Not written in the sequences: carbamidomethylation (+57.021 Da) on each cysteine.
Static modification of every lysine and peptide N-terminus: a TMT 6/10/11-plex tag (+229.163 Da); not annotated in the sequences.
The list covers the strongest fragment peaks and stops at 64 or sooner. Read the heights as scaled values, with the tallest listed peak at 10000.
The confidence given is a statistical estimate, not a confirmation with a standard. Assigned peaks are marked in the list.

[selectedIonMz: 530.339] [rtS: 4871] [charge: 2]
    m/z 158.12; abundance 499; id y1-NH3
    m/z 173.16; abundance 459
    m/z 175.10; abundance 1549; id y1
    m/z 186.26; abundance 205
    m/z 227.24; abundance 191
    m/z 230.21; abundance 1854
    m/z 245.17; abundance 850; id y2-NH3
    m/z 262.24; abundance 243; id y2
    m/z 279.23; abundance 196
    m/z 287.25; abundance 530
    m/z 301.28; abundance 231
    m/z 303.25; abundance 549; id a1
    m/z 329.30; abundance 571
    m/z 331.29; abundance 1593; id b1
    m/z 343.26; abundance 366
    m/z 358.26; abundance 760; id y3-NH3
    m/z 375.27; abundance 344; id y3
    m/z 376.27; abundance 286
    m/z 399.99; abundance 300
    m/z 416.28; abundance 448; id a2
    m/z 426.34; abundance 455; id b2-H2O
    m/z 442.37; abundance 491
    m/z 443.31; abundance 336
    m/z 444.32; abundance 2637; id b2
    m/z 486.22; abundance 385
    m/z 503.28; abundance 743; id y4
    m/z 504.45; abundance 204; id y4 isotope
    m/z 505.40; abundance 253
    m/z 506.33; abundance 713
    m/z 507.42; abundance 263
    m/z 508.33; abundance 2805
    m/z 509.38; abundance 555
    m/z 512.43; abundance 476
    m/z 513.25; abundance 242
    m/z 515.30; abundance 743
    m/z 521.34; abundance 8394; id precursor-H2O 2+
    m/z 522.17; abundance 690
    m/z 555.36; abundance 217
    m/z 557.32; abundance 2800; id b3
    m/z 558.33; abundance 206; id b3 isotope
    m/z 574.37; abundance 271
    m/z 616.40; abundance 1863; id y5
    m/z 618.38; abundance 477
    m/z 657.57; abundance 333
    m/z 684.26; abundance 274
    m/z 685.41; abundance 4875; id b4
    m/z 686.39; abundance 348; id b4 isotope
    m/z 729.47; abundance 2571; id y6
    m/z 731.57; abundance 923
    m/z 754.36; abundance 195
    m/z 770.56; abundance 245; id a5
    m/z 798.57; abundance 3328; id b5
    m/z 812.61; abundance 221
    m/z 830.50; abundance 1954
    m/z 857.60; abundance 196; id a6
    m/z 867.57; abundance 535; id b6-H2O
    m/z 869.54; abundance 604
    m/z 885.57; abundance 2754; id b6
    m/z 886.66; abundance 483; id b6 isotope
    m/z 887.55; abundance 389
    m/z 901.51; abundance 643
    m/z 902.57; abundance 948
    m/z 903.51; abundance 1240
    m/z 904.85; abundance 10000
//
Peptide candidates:
* TIIQLSR (confidence 99%)
Modifications: only the fixed ones | Formula: C44[13C]4H87N12[15N]O13 | Theoretical neutral mass: 1058.6651 Da | Backbone bonds with an ion: 6 of 6 | Protein: T-complex protein 1 subunit gamma (PAPYR_254, A0ABQ8UV95) | Protein positions: 81-87 | Organism: Paratrimastix pyriformis | Neutral mass: 1058.663 Da | Residues the ladder does not order: none

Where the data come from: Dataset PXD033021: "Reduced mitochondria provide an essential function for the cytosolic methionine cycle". Species: Paratrimastix pyriformis. The sample: material: cells; tmt channels: differential centrifugation subcellular fractions (LOPIT). Proteolysis: trypsin. Note that the data were acquired on Orbitrap Fusion with CID fragmentation. Fragment masses are of low resolution, good to about 0.5 m/z.